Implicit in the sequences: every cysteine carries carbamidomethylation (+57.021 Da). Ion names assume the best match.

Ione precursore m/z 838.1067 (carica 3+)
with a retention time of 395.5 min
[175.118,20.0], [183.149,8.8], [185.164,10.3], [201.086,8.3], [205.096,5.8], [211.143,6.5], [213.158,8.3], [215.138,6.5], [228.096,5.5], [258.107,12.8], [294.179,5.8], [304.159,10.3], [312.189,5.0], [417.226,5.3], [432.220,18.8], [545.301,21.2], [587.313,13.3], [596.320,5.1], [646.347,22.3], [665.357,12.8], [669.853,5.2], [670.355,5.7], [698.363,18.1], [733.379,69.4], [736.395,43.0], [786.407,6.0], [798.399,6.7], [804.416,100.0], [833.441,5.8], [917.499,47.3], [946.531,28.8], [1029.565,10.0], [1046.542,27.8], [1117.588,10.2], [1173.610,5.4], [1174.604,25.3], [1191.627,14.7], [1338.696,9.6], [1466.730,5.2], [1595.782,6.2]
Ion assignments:
175.118  y1
183.149  internal PI-CO
185.164  a2
201.086  internal EA
205.096  internal GF
211.143  internal PI
213.158  b2
215.138  internal IT
258.107  internal QE
294.179  internal PIT-H2O
304.159  y2
312.189  internal PIT
417.226  b8(2+)
432.220  y3
545.301  y4
587.313  b12-H2O(2+)
596.320  b12(2+)
646.347  y5
665.357  b6
669.853  b13(2+)
670.355  b13(2+) iso1
698.363  b14(2+)
733.379  y6
736.395  b7
786.407  y7-H2O
798.399  b16(2+)
804.416  y7
833.441  b8
917.499  y8
946.531  b9
1029.565  b10-H2O
1046.542  y9
1117.588  y10
1173.610  b12-H2O
1174.604  y11
1191.627  b12
1338.696  b13
1595.782  b16
First choice: LVVSHEAPITSGFGAEIASTIQER
Match confidence: secure
Modifications: none | Elemental formula: C110H178N30O37 | Theoretical neutral mass: 2511.2969 Da | Precursor mass error: +0.5 ppm | Cleavages seen: 17 of 23

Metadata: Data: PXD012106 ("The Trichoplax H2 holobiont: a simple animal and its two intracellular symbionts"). The sample was sourced from Trichoplax sp. H2. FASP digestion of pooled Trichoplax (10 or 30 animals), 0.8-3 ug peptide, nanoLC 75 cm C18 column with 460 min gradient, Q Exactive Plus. The digestion used trypsin. The fragments were produced by HCD.